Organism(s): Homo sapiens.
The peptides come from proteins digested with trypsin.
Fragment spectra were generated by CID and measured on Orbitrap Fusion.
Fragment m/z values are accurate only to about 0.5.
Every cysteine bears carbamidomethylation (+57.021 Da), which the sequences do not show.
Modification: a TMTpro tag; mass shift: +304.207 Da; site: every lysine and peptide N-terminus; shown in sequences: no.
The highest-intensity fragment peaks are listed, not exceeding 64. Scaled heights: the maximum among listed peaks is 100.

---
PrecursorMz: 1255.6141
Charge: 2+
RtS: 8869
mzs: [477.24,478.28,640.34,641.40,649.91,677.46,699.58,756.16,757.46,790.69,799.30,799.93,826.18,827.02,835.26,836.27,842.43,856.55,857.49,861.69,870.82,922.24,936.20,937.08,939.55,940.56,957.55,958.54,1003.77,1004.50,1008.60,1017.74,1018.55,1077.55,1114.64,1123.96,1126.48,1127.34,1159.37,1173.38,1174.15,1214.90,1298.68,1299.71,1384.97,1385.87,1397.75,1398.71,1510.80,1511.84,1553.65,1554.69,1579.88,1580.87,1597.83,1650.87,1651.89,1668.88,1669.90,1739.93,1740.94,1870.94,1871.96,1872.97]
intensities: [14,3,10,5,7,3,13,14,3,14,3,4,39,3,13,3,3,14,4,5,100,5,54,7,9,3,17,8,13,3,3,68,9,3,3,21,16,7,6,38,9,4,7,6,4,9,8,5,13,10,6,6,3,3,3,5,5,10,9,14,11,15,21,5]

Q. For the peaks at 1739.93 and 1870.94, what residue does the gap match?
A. The residue mass of methionine (M) is 131.04, which matches the gap of 131.01.

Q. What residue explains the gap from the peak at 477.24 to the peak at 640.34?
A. The separation is 163.10, consistent with tyrosine (Y) at residue mass 163.06.

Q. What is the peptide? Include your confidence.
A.
1. HGEEVTPEDVLSAAMYPDVF 99%

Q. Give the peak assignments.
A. y4 477.24; y4 M+1 478.28; y5 640.34; y5 M+1 641.40; b10++ 699.58; b11++ 756.16; b4 757.46; b13-H2O++ 826.18; y7 842.43; b5 856.55; b5 M+1 857.49; b14++ 870.82; b15++ 936.20; b6-H2O 939.55; b6-H2O M+1 940.56; b6 957.55; b6 M+1 958.54; b16++ 1017.74; b19++ 1173.38; b9 1298.68; b9 M+1 1299.71; b10 1397.75; b10 M+1 1398.71; b11 1510.80; b11 M+1 1511.84; y14 1553.65; y14 M+1 1554.69; b12-H2O 1579.88; b12-H2O M+1 1580.87; b12 1597.83; b13-H2O 1650.87; b13 1668.88; b13 M+1 1669.90; b14 1739.93; b14 M+1 1740.94; b15 1870.94

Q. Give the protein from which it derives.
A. Pyruvate carboxylase, mitochondrial (PC, P11498), residues 998 to 1017.

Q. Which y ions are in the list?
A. y4, y5, y7 and y14.

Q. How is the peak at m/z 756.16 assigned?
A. m/z 756.16 is assigned as b11++, that is, the first 11 residues (HGEEVTPEDVL), charge 2+.